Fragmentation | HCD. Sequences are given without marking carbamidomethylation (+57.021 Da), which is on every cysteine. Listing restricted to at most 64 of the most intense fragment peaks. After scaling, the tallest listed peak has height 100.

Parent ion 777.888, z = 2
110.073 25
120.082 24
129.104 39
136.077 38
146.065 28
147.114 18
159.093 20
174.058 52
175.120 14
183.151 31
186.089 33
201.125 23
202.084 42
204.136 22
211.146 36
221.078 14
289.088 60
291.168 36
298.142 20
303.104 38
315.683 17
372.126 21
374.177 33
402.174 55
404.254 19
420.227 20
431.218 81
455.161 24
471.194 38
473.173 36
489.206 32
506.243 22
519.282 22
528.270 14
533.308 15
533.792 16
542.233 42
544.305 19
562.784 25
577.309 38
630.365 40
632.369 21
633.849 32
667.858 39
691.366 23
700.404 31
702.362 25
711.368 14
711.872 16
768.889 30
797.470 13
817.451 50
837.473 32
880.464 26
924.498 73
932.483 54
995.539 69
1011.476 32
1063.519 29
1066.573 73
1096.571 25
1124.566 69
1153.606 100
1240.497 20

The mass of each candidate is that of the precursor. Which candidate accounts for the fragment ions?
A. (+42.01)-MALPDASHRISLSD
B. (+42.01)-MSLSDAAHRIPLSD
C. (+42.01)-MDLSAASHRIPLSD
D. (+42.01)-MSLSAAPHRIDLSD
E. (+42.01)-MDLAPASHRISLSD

It's C: (+42.01)-MDLSAASHRIPLSD. Totals of matched b and y ions: 5 for A, 14 for B, 23 for C, 6 for D and 10 for E.

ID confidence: 99%
Annotation:
  221.078 y2
  431.218 y4
  544.305 y5
  700.404 y6
  837.473 y7
  924.498 y8
  995.539 y9
  1066.573 y10
  533.792 y10++
  1153.606 y11
  577.309 y11++
  633.849 y12++
  691.366 y13++
  174.058 b1
  289.088 b2
  402.174 b3
  489.206 b4
  1011.476 b9
  506.243 b9++
  1124.566 b10
  562.784 b10++
  667.858 b12++
  711.368 b13++
  471.194 b4-H2O
  542.233 b5-H2O
  702.362 b13-H2O++
  146.065 a1
  374.177 a3
  1096.571 a10
  768.889 precursor-H2O++
  183.151 int IP-CO
  201.125 int LS
  211.146 int IP
  110.073 Imm-H
  711.872 b13++ isotope